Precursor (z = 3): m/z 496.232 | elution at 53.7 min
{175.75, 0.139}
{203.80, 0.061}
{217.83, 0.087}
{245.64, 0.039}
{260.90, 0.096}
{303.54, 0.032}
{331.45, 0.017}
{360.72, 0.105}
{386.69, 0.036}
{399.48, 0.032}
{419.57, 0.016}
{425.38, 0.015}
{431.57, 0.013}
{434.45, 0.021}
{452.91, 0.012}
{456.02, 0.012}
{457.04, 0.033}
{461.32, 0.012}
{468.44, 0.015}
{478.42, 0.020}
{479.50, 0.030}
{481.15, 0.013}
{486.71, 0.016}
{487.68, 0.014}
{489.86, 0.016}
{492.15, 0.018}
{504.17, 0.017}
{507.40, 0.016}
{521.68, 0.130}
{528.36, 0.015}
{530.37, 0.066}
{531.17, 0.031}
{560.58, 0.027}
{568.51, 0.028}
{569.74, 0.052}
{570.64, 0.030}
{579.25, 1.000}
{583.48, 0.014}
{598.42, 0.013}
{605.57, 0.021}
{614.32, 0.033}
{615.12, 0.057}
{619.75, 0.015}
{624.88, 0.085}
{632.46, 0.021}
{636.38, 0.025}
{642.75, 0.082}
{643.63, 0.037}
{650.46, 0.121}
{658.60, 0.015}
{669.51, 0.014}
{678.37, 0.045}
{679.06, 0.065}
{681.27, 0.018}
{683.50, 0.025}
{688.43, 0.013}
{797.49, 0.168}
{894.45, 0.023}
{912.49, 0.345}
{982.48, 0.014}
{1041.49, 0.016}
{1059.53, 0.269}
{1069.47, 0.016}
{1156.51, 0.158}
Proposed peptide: MAGAPFDFESMKR [very high]
Calculated monoisotopic mass: 1485.6745 Da; Cleavages seen: 9 of 12; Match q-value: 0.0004; Source protein: Rab GDP dissociation inhibitor (GDI1, A0A6J0TM46); Location: 424-436; Precursor neutral mass: 1485.674 Da; Residues the ladder does not order: E9-S10, M11-R13
Explained peaks: 434.45 is y3 | 217.83 is y3^2+ | 650.46 is y5 | 797.49 is y6 | 399.48 is y6^2+ | 912.49 is y7 | 457.04 is y7^2+ | 1059.53 is y8 | 530.37 is y8^2+ | 1156.51 is y9 | 579.25 is y9^2+ | 614.32 is y10^2+ | 642.75 is y11^2+ | 678.37 is y12^2+ | 632.46 is y5-H2O | 894.45 is y7-H2O | 605.57 is y10-H2O^2+

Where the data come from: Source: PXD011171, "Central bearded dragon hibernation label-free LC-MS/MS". Sample organism: Pogona vitticeps. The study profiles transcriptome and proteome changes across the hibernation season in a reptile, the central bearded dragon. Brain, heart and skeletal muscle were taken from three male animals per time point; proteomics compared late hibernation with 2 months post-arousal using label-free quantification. Peptides were produced with trypsin as the protease. The mass spectrometer was Orbitrap Fusion Lumos. Fragment masses are of low resolution, good to about 0.5 m/z.